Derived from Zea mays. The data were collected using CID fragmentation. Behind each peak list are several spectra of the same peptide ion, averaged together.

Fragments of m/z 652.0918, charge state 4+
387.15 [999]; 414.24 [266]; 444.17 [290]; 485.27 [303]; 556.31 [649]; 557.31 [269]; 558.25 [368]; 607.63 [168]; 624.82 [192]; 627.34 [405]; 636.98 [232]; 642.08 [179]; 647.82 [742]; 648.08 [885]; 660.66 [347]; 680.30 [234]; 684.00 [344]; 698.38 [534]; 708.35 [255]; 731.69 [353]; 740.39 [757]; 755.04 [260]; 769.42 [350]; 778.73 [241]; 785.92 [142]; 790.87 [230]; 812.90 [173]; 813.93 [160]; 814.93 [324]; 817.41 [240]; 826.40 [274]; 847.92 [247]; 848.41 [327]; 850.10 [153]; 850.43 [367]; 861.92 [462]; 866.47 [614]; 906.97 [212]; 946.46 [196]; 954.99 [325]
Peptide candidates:
1. RDDGPRPGQGPPRPGGAAPAAAAAAAPR (good)
Mods: none
Elemental formula: C109H177N41O34
Calculated monoisotopic mass: 2604.3382 Da
Order not fixed by the main ion series: R1-D3, P5-R6, P7-Q9, G10-A18, A26-R28
Peak labels: b3 at 387.15, y4 at 414.24, b4 at 444.17, y5 at 485.27, y6 at 556.31, y6 13C at 557.31, y7 at 627.34, precursor-NH3^4 at 647.82, precursor-NH3^4 13C at 648.08, b6-NH3 at 680.30, b22^3 at 684.00, y8 at 698.38, y25^3 at 740.39, b25^3 at 755.04, y9 at 769.42, b16-NH3^2 at 790.87, y19^2 at 813.93, b17-NH3^2 at 826.40, b18-NH3^2 at 861.92, y10 at 866.47, y22^2 at 954.99